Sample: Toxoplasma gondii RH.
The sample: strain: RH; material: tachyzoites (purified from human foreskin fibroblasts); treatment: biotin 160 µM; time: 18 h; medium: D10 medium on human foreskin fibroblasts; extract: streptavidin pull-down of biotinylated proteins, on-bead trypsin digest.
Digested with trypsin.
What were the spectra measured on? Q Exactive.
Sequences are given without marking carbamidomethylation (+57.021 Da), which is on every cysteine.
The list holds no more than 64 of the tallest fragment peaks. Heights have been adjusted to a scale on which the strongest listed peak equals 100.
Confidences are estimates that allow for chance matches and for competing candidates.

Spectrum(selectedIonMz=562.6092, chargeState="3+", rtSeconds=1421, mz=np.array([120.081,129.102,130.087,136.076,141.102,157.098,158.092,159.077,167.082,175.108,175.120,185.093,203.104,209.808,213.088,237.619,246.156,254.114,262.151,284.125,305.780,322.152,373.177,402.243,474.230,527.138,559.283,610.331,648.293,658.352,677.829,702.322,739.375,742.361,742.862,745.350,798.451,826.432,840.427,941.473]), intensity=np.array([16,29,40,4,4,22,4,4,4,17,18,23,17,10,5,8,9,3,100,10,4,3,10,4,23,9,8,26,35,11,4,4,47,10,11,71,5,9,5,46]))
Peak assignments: y(1)-NH3 158.092, a(2) 175.108, y(1) 175.120, b(2)-H2O 185.093, b(2) 203.104, internal DP 213.088, y(4)++ 237.619, y(2) 262.151, internal PAD 284.125, y(7)++ 373.177, y(4) 474.230, b(5) 559.283, y(6) 648.293, b(6) 658.352, y(13)++ 677.829, y(14)++ 742.361, y(14)++ 13C 742.862, y(7) 745.350, a(8) 798.451, b(8) 826.432, b(9) 941.473
Potential peptides:
* TTEARVPADPSSPDSR | 0.99
Modified residues: none
Explained intensity: 64%
Bonds covered: 10 of 15
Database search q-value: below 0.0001